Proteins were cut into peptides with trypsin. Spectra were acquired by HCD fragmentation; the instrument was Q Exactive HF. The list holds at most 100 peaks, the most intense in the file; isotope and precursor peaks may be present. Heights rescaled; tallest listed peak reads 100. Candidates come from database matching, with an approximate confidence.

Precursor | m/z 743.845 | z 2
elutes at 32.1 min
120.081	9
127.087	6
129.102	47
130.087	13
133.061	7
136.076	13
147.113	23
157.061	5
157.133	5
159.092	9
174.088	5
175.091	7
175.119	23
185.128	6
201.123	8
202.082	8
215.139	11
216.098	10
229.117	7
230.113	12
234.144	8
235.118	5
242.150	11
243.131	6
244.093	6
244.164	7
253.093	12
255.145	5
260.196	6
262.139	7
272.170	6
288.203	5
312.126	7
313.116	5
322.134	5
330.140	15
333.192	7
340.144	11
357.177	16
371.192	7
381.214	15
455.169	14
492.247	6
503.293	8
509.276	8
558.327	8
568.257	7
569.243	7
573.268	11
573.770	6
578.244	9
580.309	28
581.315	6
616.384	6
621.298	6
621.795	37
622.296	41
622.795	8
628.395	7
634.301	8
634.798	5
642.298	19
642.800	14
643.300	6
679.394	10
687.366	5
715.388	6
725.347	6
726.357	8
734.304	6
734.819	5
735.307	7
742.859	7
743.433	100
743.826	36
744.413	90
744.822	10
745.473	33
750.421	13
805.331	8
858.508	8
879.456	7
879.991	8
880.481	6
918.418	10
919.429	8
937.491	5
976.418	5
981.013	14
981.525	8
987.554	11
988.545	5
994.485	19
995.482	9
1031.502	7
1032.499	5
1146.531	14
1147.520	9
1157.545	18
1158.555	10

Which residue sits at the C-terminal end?
K = lysine.

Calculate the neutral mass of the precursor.
A neutral mass of 1485.675 Da follows from (m/z − 1.00728) × 2.

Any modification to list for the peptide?
No, none.

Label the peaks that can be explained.
147.113 [y1], 234.144 [y2], 381.214 [y3], 509.276 [y4], 580.309 [y5], 750.421 [y7], 879.456 [y8], 994.485 [y9], 1157.545 [y10], 202.082 [b2], 330.140 [b3], 129.102 [y1-H2O], 130.087 [y1-NH3], 492.247 [y4-NH3], 634.301 [y11-H2O^2+], 312.126 [b3-H2O], 313.116 [b3-NH3], 174.088 [a2], 242.150 [internal AVA], 371.192 [internal EAVA], 120.081 [immonium F], 136.076 [immonium Y], 581.315 [y5 isotope], 634.798 [y11-H2O^2+ isotope], 995.482 [y9 isotope], 1158.555 [y10 isotope]

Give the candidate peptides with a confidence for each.
NSQYDEAVAQFSK
Estimated probability: 0.99